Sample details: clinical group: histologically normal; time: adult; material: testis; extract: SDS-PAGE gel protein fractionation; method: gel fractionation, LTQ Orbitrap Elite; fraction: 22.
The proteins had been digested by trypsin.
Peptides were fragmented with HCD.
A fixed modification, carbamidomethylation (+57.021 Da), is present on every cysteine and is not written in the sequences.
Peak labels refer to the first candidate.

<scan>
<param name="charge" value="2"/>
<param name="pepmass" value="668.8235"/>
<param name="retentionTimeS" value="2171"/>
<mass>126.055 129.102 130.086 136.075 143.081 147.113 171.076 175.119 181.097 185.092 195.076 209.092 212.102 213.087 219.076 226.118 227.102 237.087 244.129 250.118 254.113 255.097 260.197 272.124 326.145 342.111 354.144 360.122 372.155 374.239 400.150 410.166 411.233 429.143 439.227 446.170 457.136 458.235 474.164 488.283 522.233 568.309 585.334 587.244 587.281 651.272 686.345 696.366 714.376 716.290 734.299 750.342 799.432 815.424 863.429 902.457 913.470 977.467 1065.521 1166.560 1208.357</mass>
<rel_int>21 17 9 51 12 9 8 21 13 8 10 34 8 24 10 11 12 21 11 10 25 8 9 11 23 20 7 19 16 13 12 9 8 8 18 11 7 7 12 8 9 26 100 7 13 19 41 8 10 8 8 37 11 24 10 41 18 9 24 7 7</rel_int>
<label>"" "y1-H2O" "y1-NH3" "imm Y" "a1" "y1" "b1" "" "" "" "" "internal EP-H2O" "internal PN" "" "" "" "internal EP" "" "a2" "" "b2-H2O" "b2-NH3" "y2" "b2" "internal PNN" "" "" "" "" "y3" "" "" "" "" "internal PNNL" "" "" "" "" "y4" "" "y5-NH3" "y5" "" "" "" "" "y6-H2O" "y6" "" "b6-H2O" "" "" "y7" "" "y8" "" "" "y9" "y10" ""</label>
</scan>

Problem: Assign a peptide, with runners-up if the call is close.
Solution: (+42.01)-QTYSTEPNNLK
Confidence: 0.99
Close rivals: none

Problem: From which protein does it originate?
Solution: Large ribosomal subunit protein eL28 (RPL28, P46779), residues 23 to 33.